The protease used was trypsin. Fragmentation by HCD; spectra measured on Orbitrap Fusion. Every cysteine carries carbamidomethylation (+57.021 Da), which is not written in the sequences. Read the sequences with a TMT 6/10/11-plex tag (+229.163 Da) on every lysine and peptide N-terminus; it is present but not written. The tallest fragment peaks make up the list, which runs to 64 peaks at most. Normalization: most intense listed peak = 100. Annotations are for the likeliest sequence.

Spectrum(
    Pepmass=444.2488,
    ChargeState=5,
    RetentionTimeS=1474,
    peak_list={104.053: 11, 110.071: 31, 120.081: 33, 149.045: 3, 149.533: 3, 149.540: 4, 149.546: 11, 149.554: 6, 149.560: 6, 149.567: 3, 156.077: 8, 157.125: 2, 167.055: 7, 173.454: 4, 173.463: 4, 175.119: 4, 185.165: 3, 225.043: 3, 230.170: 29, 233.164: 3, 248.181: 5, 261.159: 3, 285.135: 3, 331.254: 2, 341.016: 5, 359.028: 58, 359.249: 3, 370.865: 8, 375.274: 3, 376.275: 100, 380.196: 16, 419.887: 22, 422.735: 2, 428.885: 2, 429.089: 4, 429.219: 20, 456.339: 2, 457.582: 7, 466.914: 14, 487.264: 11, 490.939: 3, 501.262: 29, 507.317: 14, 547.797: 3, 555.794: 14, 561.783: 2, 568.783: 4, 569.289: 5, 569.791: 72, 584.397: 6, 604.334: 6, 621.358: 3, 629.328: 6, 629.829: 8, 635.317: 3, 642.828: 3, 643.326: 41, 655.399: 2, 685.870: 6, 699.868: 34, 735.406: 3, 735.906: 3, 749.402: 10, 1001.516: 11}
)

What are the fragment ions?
{"y_1+": 376.275, "y_2+": 507.317, "y_3+": 621.358, "b_5+": 1001.516, "b_5++": 501.262, "b_6++": 569.791, "b_6+++": 380.196, "b_7++": 643.326, "b_7+++": 429.219, "b_8++": 699.868, "b_8+++": 466.914, "b_9++": 749.402, "y_1-NH3+": 359.249, "y_3-NH3+": 604.334, "int(FL-CO)": 233.164, "int(FL)": 261.159, "int(HF)": 285.135, "imm(M)": 104.053, "imm(H)": 110.071, "imm(F)": 120.081, "intact tag": 230.170}

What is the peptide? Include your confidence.
YREWHHFLVVNMK (confidence 0.99)

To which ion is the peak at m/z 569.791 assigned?
The identity of the m/z 569.791 peak is b_6++: the first 6 residues (YREWHH), charge 2+.

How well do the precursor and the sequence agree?
Calc. m/z 444.2489, error -0.3 ppm.